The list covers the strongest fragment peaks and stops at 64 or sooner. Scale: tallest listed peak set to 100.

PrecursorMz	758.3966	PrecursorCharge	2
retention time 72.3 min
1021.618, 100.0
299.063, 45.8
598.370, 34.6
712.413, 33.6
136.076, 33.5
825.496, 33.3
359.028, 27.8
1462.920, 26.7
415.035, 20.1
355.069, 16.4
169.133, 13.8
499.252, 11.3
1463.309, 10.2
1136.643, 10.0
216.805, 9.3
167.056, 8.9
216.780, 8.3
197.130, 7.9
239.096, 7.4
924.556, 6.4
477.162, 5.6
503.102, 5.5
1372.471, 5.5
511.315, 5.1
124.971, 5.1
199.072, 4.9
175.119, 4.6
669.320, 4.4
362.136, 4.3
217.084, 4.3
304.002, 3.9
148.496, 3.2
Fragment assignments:
175.119  y1+ +R
598.370  y5+
712.413  y6+ +N
825.496  y7+ +L
924.556  y8+ +V
1021.618  y9+ +P
511.315  y9++
1136.643  y10+ +D
217.084  b2+ +ES
199.072  b2-H2O+
362.136  b3-H2O+
477.162  b4-H2O+
169.133  PV-CO internal
197.130  PV internal
136.076  immonium Y
Best candidate: ESYDPVLNPVLNR (99%)
Chemical formula: C67H106N18O22
Calculated mass: 1514.7729 Da
Intensity explained: 58%
Protein's organism: Homo sapiens

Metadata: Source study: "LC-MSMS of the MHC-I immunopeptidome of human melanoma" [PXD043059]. The sample was taken from Homo sapiens. Conditions of this sample: extract: MHC class I immunoprecipitated peptides. Peptides analyzed as is, no protease digest. The instrument in this experiment was orbitrap.